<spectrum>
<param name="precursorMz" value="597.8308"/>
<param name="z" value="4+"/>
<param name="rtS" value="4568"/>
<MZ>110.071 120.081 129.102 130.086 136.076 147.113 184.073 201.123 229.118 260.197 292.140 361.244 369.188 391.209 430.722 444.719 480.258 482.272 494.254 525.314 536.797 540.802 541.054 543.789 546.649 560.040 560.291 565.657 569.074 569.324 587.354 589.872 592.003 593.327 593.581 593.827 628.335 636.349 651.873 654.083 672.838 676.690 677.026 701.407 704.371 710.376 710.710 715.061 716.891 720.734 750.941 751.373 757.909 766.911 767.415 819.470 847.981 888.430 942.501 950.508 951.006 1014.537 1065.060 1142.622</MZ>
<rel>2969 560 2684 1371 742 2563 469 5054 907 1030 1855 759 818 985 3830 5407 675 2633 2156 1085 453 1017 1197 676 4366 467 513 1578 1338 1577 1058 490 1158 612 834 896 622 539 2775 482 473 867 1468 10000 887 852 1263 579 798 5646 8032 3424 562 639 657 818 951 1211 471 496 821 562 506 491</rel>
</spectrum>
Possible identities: {"DLPRDPGHVVEQLSRSLQTLK": "very high, 99%"}
Modified residues: none
Calculated mass: 2387.2921 Da
Share of listed intensity explained: 84%
Protein's organism: Homo sapiens
Neutral mass: 2387.294 Da
Residues whose order the peaks leave open: P3-R4, D5-P6, Q12-L17
Ion assignments:
* 147.113 = y1
* 260.197 = y2
* 361.244 = y3
* 587.354 = y10^2
* 651.873 = y11^2
* 701.407 = y12^2
* 750.941 = y13^2
* 819.470 = y14^2
* 546.649 = y14^3
* 847.981 = y15^2
* 565.657 = y15^3
* 636.349 = y17^3
* 720.734 = y19^3
* 540.802 = y19^4
* 569.074 = y20^4
* 229.118 = b2
* 482.272 = b4
* 751.373 = b7
* 888.430 = b8
* 444.719 = b8^2
* 494.254 = b9^2
* 543.789 = b10^2
* 950.508 = b17^2
* 1014.537 = b18^2
* 676.690 = b18^3
* 1065.060 = b19^2
* 710.376 = b19^3
* 129.102 = y1-H2O
* 130.086 = y1-NH3
* 201.123 = a2
* 593.327 = prec-H2O^4
* 292.140 = PGH internal
* 369.188 = PRD internal
* 391.209 = PGHV internal
* 110.071 = immonium H
* 541.054 = y19^4 iso1
* 569.324 = y20^4 iso1
* 593.581 = prec-H2O^4 iso1
* 593.827 = prec-H2O^4 iso2
* 677.026 = b18^3 iso1
* 710.710 = b19^3 iso1
* 951.006 = b17^2 iso1

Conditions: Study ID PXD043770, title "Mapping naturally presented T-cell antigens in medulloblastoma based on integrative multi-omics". The sample was obtained from Homo sapiens. Experimental condition: material: brain tumor tissue; clinical group: medulloblastoma; extract: HLA class II immunoprecipitation (Tü39 and L243). The samples were not digested with a protease. MS instrument: Orbitrap Fusion Lumos | fragmentation: HCD.